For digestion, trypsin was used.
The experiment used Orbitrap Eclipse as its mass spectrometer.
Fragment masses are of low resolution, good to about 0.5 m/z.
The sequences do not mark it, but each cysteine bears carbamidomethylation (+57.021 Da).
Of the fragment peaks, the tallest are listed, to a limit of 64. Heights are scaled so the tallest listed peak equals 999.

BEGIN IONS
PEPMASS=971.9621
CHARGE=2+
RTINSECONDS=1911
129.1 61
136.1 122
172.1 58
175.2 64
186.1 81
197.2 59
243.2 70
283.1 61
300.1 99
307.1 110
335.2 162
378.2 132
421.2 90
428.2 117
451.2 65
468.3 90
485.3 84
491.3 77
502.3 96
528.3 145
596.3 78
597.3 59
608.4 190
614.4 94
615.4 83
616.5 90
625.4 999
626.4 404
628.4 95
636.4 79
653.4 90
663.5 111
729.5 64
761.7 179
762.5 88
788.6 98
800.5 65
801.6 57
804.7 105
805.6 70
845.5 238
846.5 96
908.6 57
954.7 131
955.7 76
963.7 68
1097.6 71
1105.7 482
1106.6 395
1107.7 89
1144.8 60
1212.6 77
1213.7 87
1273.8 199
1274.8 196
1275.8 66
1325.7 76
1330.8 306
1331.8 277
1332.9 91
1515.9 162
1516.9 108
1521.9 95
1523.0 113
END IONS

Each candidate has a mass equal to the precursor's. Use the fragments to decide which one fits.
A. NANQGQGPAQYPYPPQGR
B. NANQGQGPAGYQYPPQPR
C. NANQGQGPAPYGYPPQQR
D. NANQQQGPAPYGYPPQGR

It is C, NANQGQGPAPYGYPPQQR. Totals of matched b and y ions: 10 for A, 10 for B, 14 for C and 6 for D.

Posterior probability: 99%
Matched peaks: 136.1: imm(Y) | 175.2: y1 | 186.1: b2 | 283.1: b3-NH3 | 300.1: b3 | 428.2: b4 | 468.3: b5-NH3 | 485.3: b5 | 528.3: y4 | 596.3: b6-NH3 | 608.4: y5-NH3 | 625.4: y5 | 626.4: y5 M+1 | 653.4: b7-NH3 | 788.6: y6 | 845.5: y7 | 846.5: y7 M+1 | 1105.7: y9 | 1106.6: y9 M+1 | 1273.8: y11 | 1274.8: y11 M+1 | 1330.8: y12 | 1331.8: y12 M+1 | 1515.9: y14 | 1516.9: y14 M+1